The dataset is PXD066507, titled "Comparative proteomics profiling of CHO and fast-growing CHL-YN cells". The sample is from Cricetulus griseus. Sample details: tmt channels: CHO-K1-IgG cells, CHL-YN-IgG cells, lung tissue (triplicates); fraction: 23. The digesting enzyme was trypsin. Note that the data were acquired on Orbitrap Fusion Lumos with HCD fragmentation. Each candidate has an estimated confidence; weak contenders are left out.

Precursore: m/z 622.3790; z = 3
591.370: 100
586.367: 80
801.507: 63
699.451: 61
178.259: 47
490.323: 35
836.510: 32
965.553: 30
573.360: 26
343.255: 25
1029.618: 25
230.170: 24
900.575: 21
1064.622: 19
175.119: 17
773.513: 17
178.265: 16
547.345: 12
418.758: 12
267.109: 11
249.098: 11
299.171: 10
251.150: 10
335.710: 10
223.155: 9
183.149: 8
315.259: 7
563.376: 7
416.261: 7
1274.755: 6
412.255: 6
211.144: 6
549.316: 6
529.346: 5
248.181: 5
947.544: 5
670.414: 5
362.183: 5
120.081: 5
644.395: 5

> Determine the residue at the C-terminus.
R, arginine.

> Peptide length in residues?
Residue count: 14.

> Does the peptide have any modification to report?
Yes. Reportable: a TMT 6/10/11-plex tag on the N-terminus.

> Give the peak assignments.
ion	m/z
b3	591.370
y5	586.367
b5	801.507
y6	699.451
b2	490.323
y7	836.510
y8	965.553
b3-H2O	573.360
b1	343.255
b7	1029.618
cleaved tag	230.170
b6	900.575
y9	1064.622
y1	175.119
a5	773.513
y7 2+	418.758
int EH	267.109
int EH-H2O	249.098
int GLQ	299.171
int HL	251.150
int HL-CO	223.155
int PI-CO	183.149
a1	315.259
a3	563.376
y3	416.261
y11	1274.755
int LGLQ	412.255
int PI	211.144
y4	529.346
y8-H2O	947.544
b4-H2O	670.414
Imm-F	120.081

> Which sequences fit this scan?
[TMT6plex]-IFTPIVEHLGLQIR
Reliability: 0.99

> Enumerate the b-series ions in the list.
b1, b2, b3, b5, b6 and b7.

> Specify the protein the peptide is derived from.
RNA-binding protein PNO1 (Pno1, A0A8C2QEG5), residues 94 to 107 (shared; other genes: 1).